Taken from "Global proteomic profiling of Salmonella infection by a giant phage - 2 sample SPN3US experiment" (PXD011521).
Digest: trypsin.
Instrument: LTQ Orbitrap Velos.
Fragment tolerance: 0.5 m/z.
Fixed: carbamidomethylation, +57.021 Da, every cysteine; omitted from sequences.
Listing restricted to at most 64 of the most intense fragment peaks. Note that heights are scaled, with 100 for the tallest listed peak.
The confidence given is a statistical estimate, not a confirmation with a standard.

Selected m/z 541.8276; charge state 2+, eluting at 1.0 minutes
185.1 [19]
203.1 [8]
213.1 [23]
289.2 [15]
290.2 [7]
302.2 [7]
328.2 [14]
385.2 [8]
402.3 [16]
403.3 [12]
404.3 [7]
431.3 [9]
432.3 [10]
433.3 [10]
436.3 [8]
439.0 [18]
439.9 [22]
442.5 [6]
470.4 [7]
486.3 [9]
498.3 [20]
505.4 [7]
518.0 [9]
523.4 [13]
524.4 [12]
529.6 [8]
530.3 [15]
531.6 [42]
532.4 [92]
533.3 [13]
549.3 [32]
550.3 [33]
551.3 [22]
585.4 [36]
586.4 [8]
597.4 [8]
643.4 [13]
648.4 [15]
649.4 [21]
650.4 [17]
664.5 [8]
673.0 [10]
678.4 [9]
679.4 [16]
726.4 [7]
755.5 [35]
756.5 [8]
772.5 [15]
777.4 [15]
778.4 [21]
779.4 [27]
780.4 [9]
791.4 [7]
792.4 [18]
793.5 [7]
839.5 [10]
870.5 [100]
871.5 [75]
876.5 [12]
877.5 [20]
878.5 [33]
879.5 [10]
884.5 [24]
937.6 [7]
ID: VIN(+0.98)GIVELPK
Match confidence: high, 90%
Modified residues: deamidation on N3 | Molecular formula: C50H87N11O15 | Mass error: +2.2 ppm | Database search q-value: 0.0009 | Precursor neutral mass: 1081.641 Da | Order not fixed by the main ion series: V1-I2, P9-K10
Annotation:
185.1 [19] [a(2)]
203.1 [8] [?]
213.1 [23] [b(2)]
289.2 [15] [?]
290.2 [7] [?]
302.2 [7] [?]
328.2 [14] [b(3)]
385.2 [8] [b(4)]
402.3 [16] [?]
403.3 [12] [?]
404.3 [7] [?]
431.3 [9] [?]
432.3 [10] [?]
433.3 [10] [?]
436.3 [8] [?]
439.0 [18] [?]
439.9 [22] [?]
442.5 [6] [?]
470.4 [7] [a(5)]
486.3 [9] [y(4)]
498.3 [20] [b(5)]
505.4 [7] [?]
518.0 [9] [?]
523.4 [13] [?]
524.4 [12] [?]
529.6 [8] [?]
530.3 [15] [?]
531.6 [42] [?]
532.4 [92] [parent-H2O(2+)]
533.3 [13] [?]
549.3 [32] [?]
550.3 [33] [?]
551.3 [22] [?]
585.4 [36] [y(5)]
586.4 [8] [y(5) iso1]
597.4 [8] [b(6)]
643.4 [13] [?]
648.4 [15] [?]
649.4 [21] [?]
650.4 [17] [?]
664.5 [8] [?]
673.0 [10] [?]
678.4 [9] [?]
679.4 [16] [?]
726.4 [7] [b(7)]
755.5 [35] [y(7)]
756.5 [8] [y(7) iso1]
772.5 [15] [?]
777.4 [15] [?]
778.4 [21] [?]
779.4 [27] [?]
780.4 [9] [?]
791.4 [7] [?]
792.4 [18] [?]
793.5 [7] [?]
839.5 [10] [b(8)]
870.5 [100] [y(8)]
871.5 [75] [?]
876.5 [12] [?]
877.5 [20] [?]
878.5 [33] [?]
879.5 [10] [?]
884.5 [24] [?]
937.6 [7] [?]